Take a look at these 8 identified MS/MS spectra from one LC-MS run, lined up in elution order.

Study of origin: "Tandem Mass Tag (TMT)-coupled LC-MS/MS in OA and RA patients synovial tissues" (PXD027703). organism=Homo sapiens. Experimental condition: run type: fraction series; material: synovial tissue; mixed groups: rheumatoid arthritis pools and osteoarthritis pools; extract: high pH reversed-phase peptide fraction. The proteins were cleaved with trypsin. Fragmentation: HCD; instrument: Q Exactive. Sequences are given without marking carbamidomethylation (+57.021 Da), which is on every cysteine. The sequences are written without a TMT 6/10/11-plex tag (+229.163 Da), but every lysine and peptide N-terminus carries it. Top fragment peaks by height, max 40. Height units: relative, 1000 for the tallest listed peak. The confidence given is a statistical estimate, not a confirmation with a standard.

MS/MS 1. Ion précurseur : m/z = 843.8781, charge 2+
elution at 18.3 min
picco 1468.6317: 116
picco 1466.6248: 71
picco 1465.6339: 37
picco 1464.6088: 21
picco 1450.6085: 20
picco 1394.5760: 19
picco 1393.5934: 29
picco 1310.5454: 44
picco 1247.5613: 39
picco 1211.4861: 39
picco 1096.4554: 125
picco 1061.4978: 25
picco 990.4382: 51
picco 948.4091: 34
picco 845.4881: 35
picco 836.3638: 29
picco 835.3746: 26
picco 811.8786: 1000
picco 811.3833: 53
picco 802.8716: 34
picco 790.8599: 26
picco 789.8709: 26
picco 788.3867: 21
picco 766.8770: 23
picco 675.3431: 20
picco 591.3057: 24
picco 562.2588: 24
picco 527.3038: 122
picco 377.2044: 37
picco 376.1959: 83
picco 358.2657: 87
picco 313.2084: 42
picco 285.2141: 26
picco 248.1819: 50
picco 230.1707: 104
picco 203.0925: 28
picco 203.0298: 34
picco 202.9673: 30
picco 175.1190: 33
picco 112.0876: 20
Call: M(+15.99)VDCTCLGEGSGR - firm, 99%
Explained peaks: 112.0876 imm. R-NH3, 175.1190 y1+, 230.1707 cleaved tag, 376.1959 y4+, 377.2044 b1+, 527.3038 b3-CH4SO+, 562.2588 y6+, 591.3057 b3+, 675.3431 y7+, 788.3867 b5-CH4SO+, 811.8786 parent-CH4SO++, 835.3746 y8+, 948.4091 b6-CH4SO+, 1061.4978 b7-CH4SO+, 1096.4554 y10+, 1211.4861 y11+, 1247.5613 b9-CH4SO+, 1310.5454 y12+

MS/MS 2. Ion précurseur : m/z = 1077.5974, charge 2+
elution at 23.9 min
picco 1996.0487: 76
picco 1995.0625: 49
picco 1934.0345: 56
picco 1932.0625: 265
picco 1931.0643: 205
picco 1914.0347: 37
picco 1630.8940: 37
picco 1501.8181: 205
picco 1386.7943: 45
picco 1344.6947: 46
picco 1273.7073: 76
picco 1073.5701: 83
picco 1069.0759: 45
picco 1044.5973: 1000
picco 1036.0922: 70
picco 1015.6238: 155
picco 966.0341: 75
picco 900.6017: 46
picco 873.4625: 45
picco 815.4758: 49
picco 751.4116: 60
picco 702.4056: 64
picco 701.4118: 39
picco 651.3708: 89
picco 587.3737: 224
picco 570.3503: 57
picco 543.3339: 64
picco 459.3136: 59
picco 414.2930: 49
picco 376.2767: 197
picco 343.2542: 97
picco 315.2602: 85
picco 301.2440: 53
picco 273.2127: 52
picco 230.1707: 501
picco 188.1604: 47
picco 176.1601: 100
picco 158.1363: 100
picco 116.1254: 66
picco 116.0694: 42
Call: IAEKDEEIDQM(+15.99)K via the M+2 peak - firm, 99%
Explained peaks: 230.1707 cleaved tag, 315.2602 a1+, 343.2542 b1+, 376.2767 y1+, 414.2930 b2+, 459.3136 y2-CH4SO+, 543.3339 b3+, 587.3737 y3-CH4SO+, 651.3708 y3+, 751.4116 b9++, 900.6017 b4+, 1015.6238 b5+, 1044.5973 parent-CH4SO++, 1073.5701 y7-CH4SO+, 1273.7073 b7+, 1386.7943 b8+, 1501.8181 b9+

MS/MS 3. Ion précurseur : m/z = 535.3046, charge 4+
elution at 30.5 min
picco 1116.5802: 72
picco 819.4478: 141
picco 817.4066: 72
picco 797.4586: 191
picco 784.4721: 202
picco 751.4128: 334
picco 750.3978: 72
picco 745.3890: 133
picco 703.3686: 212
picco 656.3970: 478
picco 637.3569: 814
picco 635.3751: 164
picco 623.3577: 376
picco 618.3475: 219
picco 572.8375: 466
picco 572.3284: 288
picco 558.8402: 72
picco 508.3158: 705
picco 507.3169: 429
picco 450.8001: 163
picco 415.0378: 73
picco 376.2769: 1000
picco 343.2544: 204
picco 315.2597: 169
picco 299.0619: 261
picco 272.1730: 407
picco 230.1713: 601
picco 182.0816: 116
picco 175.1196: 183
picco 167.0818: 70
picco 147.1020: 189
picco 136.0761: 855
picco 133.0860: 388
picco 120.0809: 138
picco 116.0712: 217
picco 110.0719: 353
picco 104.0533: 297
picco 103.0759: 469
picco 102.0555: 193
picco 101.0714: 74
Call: IAEKDEEIDQMK via the M+2 peak - firm, 99%
Explained peaks: 101.0714 imm. Q, 102.0555 imm. E, 104.0533 imm. M, 230.1713 cleaved tag, 315.2597 a1+, 343.2544 b1+, 376.2769 y1+, 450.8001 b4++, 507.3169 y2+, 508.3158 b5++, 572.8375 b6++, 618.3475 y3-NH3+, 635.3751 y3+, 637.3569 b7++, 750.3978 y4+, 751.4128 b9++

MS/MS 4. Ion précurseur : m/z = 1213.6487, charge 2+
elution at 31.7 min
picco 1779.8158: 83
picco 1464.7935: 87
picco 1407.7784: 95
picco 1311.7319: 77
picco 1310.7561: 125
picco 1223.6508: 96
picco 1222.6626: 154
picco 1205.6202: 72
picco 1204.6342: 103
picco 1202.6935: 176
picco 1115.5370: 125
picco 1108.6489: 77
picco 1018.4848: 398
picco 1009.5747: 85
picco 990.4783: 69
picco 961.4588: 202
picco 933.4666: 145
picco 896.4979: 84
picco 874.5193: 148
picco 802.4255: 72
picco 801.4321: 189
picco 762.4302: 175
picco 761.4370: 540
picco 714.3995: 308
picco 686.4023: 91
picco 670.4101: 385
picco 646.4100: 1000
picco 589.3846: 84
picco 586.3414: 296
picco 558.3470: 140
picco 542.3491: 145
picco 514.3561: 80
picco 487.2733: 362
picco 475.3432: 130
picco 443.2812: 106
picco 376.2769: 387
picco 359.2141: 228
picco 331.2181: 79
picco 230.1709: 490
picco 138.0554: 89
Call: EQVQSCGPPPELLN(+0.98)GNVK via the M+1 peak - good, 90%
Explained peaks: 230.1709 cleaved tag, 331.2181 a1+, 359.2141 b1+, 376.2769 y1+, 475.3432 y2+, 487.2733 b2+, 558.3470 a3+, 586.3414 b3+, 589.3846 y3+, 646.4100 y4+, 686.4023 a4+, 714.3995 b4+, 761.4370 y5+, 801.4321 b5+, 874.5193 y6+, 933.4666 a6+, 961.4588 b6+, 1018.4848 b7+, 1115.5370 b8+, 1204.6342 parent-NH3++, 1310.7561 y10+

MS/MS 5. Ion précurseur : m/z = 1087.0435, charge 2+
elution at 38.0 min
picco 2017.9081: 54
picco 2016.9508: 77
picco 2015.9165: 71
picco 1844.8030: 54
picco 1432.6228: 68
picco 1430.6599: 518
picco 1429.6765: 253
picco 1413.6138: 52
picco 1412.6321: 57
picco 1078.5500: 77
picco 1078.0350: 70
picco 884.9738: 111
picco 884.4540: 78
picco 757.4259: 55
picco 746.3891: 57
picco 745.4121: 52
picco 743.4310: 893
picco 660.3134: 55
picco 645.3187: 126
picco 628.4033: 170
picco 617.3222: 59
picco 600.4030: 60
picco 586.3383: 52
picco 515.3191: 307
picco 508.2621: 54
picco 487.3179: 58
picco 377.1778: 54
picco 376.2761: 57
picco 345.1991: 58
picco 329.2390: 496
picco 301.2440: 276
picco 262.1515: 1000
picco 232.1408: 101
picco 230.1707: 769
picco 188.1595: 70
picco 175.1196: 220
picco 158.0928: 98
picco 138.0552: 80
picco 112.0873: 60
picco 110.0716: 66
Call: VWLDPNETNEIANAN(+0.98)SR - firm, 99%
Explained peaks: 112.0873 imm. R-NH3, 158.0928 y1-NH3+, 175.1196 y1+, 230.1707 cleaved tag, 262.1515 y2+, 301.2440 a1+, 329.2390 b1+, 377.1778 y3+, 515.3191 b2+, 600.4030 a3+, 628.4033 b3+, 743.4310 b4+, 1078.0350 parent-H2O++, 1412.6321 y13-H2O+, 1430.6599 y13+

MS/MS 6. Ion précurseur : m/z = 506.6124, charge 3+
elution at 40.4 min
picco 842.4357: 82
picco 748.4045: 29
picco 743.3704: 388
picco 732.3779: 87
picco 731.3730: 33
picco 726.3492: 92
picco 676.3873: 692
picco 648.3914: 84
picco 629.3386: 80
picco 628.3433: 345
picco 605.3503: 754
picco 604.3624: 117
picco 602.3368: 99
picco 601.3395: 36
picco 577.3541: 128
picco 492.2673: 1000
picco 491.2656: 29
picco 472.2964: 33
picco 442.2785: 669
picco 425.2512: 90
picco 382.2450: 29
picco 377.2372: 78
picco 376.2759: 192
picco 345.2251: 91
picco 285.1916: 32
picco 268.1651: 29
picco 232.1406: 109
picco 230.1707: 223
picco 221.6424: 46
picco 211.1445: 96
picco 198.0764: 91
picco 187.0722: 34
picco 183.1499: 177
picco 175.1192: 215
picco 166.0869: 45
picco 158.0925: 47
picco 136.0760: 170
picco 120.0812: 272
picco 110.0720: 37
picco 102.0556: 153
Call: FDIAVDGEPLGR - firm, 99%
Explained peaks: 102.0556 imm. E, 120.0812 imm. F, 158.0925 y1-NH3+, 175.1192 y1+, 183.1499 int. PL-CO, 187.0722 int. GE, 211.1445 int. PL, 221.6424 y4++, 230.1707 cleaved tag, 232.1406 y2+, 268.1651 int. PLG, 345.2251 y3+, 377.2372 b1+, 425.2512 y4-NH3+, 442.2785 y4+, 492.2673 b2+, 577.3541 a3+, 605.3503 b3+, 628.3433 y6+, 648.3914 a4+, 676.3873 b4+, 726.3492 y7-NH3+, 743.3704 y7+, 842.4357 y8+

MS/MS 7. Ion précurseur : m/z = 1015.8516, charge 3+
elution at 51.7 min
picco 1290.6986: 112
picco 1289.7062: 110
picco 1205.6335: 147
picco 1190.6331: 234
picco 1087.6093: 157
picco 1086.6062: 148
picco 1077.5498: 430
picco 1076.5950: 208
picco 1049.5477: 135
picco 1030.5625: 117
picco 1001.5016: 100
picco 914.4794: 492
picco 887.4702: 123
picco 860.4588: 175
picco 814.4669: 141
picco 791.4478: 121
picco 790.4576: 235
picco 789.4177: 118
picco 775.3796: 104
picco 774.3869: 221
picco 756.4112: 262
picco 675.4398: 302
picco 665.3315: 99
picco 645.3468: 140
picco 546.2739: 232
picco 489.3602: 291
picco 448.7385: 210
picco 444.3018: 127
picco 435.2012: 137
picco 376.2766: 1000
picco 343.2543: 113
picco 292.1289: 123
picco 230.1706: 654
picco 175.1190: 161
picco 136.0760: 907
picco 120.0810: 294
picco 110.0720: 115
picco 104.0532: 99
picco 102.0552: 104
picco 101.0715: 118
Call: DGGSPITGYLVEYQEEGTQDWIK via the M+2 peak - firm, 98%
Explained peaks: 101.0715 imm. Q, 102.0552 imm. E, 136.0760 imm. Y, 230.1706 cleaved tag, 292.1289 int. YQ, 376.2766 y1+, 489.3602 y2+, 546.2739 b4+, 675.4398 y3+, 756.4112 b6+, 914.4794 b8+, 1049.5477 a9+, 1076.5950 y7+, 1077.5498 b9+, 1190.6331 b10+, 1205.6335 y8+, 1289.7062 b11+, 1290.6986 b11+ isotope

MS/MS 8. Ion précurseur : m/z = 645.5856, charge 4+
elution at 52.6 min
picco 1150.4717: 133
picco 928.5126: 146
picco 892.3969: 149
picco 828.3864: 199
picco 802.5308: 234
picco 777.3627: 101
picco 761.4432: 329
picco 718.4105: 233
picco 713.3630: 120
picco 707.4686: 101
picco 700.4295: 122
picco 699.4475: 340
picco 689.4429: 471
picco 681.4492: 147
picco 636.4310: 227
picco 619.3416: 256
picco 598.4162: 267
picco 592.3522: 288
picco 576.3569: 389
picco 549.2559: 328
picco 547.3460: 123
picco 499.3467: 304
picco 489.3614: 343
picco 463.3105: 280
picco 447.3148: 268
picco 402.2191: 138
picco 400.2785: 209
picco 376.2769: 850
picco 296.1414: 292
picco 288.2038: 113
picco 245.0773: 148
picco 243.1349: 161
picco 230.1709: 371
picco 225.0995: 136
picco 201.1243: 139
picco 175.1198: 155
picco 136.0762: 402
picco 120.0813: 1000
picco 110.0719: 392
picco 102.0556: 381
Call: DGM(+15.99)LDDEEFALASHLIEAK via the M+1 peak - firm, 99%
Explained peaks: 102.0556 imm. E, 110.0719 imm. H, 120.0813 imm. F, 225.0995 int. SH, 230.1709 cleaved tag, 243.1349 int. IE, 245.0773 int. DE, 376.2769 y1+, 402.2191 b2+, 447.3148 y2+, 549.2559 b3+, 576.3569 y3+, 689.4429 y4+, 777.3627 b5+, 802.5308 y5+, 892.3969 b6+, 1150.4717 b8+